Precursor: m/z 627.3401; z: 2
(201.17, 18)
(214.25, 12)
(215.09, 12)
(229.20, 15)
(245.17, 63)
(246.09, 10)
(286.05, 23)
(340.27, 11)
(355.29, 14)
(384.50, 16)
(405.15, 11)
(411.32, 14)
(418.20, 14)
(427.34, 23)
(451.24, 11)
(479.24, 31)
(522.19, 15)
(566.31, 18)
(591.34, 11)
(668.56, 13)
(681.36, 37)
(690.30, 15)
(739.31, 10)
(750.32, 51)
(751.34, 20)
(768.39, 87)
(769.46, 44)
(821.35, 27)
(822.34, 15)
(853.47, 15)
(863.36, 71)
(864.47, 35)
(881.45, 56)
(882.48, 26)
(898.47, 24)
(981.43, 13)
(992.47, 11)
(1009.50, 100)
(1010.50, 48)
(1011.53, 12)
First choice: DLLHSDSIQLL (0.99)
Calculated monoisotopic mass: 1252.6663 Da; Precursor error: -0.5 ppm; Matched intensity: 72%; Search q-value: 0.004; Termini: one end was not made by the enzyme
Identified fragments: a2 (201.17), b2 (229.20), y2 (245.17), y3-H2O (355.29), a4 (451.24), b4 (479.24), b5 (566.31), b6 (681.36), b7-H2O (750.32), b7-H2O+i (751.34), b7 (768.39), b7+i (769.46), a8 (853.47), b8-H2O (863.36), b8-H2O+i (864.47), b8 (881.45), b8+i (882.48), b9-NH3 (992.47), b9 (1009.50), b9+i (1010.50)

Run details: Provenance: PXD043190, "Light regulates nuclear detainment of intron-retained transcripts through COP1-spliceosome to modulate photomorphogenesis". The sample under study is from Arabidopsis thaliana. Protein digestion was performed with trypsin. The fragmentation method was HCD, and the measurements were made on Orbitrap Fusion. Low-resolution MS/MS; allow 0.5 m/z on fragment masses.